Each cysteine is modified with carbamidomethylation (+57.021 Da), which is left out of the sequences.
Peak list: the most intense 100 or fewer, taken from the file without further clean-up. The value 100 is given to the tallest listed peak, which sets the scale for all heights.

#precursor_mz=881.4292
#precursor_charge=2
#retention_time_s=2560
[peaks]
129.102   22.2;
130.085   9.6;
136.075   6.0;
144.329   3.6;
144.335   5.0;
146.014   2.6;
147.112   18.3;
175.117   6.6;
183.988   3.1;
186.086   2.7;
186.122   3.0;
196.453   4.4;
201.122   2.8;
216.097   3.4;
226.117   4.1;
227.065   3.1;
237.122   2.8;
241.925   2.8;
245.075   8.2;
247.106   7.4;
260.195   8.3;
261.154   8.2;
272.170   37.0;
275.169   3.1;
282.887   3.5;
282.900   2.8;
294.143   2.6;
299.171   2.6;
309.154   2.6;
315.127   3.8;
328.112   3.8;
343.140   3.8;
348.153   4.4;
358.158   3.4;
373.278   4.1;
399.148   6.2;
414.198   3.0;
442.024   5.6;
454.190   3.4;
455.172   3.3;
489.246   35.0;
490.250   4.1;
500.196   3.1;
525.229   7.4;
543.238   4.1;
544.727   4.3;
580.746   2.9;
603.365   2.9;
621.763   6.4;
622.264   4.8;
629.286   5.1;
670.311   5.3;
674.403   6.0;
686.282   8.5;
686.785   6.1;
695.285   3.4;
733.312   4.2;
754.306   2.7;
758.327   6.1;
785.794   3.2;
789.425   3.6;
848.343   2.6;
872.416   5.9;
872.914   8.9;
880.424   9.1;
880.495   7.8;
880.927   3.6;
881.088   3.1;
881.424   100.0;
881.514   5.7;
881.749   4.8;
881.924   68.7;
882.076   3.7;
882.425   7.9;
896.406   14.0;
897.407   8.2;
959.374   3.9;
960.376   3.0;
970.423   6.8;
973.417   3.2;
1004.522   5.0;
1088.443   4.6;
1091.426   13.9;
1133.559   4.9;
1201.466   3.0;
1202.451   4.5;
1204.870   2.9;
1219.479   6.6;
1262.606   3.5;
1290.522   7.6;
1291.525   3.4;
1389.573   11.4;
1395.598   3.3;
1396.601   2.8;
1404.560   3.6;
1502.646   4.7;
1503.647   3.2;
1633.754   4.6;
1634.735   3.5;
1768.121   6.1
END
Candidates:
1. KGGQEEESQDATELLK (0.99)
Formula: C72H120N20O31
Precursor mass error: +0.6 ppm
Intensity explained: 50%
Cleavages seen: 11 of 15
Protein match: ATP-binding cassette sub-family F member 1 (ABCF1, A0A671U290)
Protein's organism: Sparus aurata
Measured neutral mass: 1760.844 Da
Residues the ladder does not order: G3-E5, S8-Q9, T12-E13
Ions assigned: 881.424 is parent 2+; 881.924 is parent 2+ isotope; 129.102 is y1-H2O; 147.112 is y1; 1389.573 is b13; 130.085 is y1-NH3; 872.914 is parent-NH3 2+; 686.282 is b13-H2O 2+; 260.195 is y2; 882.425 is parent 2+ 2nd isotope; 621.763 is b12-H2O 2+; 758.327 is b7; 686.785 is b13-H2O 2+ isotope; 674.403 is y6; 872.416 is parent-H2O 2+; 629.286 is b6; 1004.522 is y9; 1133.559 is y10; 622.264 is b12-H2O 2+ isotope; 1502.646 is b14; 1088.443 is b10; 1633.754 is y15; 544.727 is b10 2+; 226.117 is b3-NH3; 373.278 is y3; 315.127 is internal-GQE; 789.425 is y7; 1262.606 is y11; 695.285 is b13 2+; 973.417 is b9; 1503.647 is b14 isotope; 186.122 is b2; 603.365 is y5

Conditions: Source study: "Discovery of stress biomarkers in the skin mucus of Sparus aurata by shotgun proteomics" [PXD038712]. The sample was prepared from Sparus aurata. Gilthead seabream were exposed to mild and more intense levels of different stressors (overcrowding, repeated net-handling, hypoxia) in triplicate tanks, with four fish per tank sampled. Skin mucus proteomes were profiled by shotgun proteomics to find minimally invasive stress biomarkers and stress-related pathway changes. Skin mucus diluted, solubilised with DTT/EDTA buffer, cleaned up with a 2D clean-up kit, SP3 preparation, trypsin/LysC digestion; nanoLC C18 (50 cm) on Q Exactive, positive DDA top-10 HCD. Sample details: material: skin mucus; treatment: hypoxia. The digesting enzyme was trypsin. Note that the instrument was Q Exactive.